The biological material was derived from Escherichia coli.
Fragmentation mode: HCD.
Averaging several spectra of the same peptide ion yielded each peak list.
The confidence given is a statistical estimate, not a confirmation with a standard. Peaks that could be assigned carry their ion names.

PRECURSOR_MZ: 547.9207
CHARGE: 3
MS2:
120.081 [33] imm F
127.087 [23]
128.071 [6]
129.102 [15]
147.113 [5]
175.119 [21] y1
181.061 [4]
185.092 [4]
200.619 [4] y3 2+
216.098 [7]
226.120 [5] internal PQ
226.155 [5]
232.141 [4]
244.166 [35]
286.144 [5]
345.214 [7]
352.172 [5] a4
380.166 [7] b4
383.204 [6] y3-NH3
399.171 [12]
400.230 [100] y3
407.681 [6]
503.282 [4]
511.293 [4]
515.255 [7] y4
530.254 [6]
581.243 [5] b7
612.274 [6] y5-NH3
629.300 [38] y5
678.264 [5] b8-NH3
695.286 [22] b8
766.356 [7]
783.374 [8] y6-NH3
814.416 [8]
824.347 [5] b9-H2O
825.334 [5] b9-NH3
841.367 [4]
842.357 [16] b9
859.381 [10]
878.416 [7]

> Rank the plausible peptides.
GGQHSGGNFK[+43.0058]NDPQR 99%

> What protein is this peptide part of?
Uncharacterized protein YmdF (ymdF, P56614), residues 25 to 39 (not unique: other genes encoding it, 1).